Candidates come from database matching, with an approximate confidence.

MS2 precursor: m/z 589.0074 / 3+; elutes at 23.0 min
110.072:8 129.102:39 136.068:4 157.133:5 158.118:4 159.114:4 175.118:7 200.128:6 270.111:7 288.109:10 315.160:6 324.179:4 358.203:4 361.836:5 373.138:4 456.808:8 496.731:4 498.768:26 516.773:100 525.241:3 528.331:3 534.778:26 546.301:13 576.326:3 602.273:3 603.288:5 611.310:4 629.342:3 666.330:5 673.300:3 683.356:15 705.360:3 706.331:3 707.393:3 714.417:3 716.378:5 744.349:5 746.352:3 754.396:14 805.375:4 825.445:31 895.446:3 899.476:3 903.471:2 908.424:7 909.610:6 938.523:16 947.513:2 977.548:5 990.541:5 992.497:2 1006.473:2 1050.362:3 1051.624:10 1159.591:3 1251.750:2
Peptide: AKKGETVLIAAHGNSLR
Certainty: very likely, 90%
Could also be: none
Chemical formula: C76H133N25O23 | Calculated mass: 1764.0006 Da | Mass error: -0.1 ppm | Intensity explained: 24% | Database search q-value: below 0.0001 | Neutral mass: 1764.000 Da
Peak annotations:
110.072 8 immonium H
129.102 39 ?
136.068 4 ?
157.133 5 ?
158.118 4 ?
159.114 4 ?
175.118 7 y1+
200.128 6 ?
270.111 7 ?
288.109 10 ?
315.160 6 ?
324.179 4 ?
358.203 4 y3-NH3+
361.836 5 ?
373.138 4 ?
456.808 8 ?
496.731 4 ?
498.768 26 ?
516.773 100 ?
525.241 3 ?
528.331 3 ?
534.778 26 ?
546.301 13 y5+
576.326 3 ?
602.273 3 ?
603.288 5 ?
611.310 4 ?
629.342 3 ?
666.330 5 y6-NH3+
673.300 3 ?
683.356 15 y6+
705.360 3 ?
706.331 3 ?
707.393 3 ?
714.417 3 b7+
716.378 5 ?
744.349 5 ?
746.352 3 ?
754.396 14 y7+
805.375 4 ?
825.445 31 y8+
895.446 3 ?
899.476 3 ?
903.471 2 ?
908.424 7 ?
909.610 6 ?
938.523 16 y9+
947.513 2 ?
977.548 5 ?
990.541 5 ?
992.497 2 ?
1006.473 2 ?
1050.362 3 ?
1051.624 10 ?
1159.591 3 ?
1251.750 2 ?

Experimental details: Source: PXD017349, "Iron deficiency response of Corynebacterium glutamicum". The sample derives from Corynebacterium glutamicum ATCC 13032. Conditions of this sample: strain: ATCC 13032; genotype: wild type; material: cells; medium: glucose minimal medium; time: late exponential phase; treatment: regular iron; dose: 36 µM iron. Protein cleavage by trypsin. Which instrument? TripleTOF 6600.